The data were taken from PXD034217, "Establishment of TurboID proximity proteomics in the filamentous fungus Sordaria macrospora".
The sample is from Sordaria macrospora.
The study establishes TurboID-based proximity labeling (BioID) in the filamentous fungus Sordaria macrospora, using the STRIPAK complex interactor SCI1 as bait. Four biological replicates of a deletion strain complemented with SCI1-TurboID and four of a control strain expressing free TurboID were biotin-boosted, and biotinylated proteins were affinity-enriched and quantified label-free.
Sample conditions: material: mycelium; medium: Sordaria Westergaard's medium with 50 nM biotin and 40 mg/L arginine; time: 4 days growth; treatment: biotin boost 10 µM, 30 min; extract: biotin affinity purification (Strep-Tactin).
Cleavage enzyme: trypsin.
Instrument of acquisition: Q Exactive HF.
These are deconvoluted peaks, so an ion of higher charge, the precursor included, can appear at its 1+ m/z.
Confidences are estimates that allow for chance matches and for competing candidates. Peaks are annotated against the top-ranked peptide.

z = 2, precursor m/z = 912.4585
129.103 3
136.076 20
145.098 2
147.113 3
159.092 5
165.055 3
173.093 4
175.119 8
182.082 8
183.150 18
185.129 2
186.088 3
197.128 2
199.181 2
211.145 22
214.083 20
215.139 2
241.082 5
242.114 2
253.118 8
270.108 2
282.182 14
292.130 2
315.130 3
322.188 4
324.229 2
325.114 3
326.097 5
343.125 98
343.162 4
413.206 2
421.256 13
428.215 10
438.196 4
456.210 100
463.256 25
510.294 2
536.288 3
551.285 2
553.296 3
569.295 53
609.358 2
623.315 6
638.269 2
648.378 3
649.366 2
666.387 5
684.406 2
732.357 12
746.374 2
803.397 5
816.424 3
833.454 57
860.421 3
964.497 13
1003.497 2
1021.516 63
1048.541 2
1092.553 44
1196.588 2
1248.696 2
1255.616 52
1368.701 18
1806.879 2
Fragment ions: 175.12 [y1+ +R], 322.19 [y2+ +F], 421.26 [y3+ +V], 536.29 [y4+ +D], 623.32 [y5+ +S], 833.45 [y7+ +PI], 964.50 [y8+ +M], 1021.52 [y9+ +G], 1092.55 [y10+ +A], 1255.62 [y11+ +Y], 1368.70 [y12+ +L], 214.08 [b2+ +[+27.9949]-GQ], 343.13 [b3+ +E], 456.21 [b4+ +L], 569.30 [b5+ +L], 732.36 [b6+ +Y], 803.40 [b7+ +A], 860.42 [b8+ +G], 816.42 [y7-NH3+], 1003.50 [y9-H2O+], 325.11 [b3-H2O+], 326.10 [b3-NH3+], 438.20 [b4-H2O+], 551.29 [b5-H2O+], 186.09 [a2+], 315.13 [a3+], 428.22 [a4+], 183.15 [internal PI-CO], 211.15 [internal PI], 292.13 [internal YAG], 413.21 [internal PISD], 136.08 [immonium Y]
Best match: [+27.9949]-GQELLYAGMPISDVFR [90%]
Molecular formula: C82H126N20O25S | Calculated mass: 1822.8924 Da | Intensity explained: 84% | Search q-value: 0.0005 | Protein: ATP citrate synthase (acl1, A0A8S8ZNB4) | Position in protein: 409-424 | Species: Sordaria macrospora | Order not fixed by the main ion series: G1-Q2, P10-I11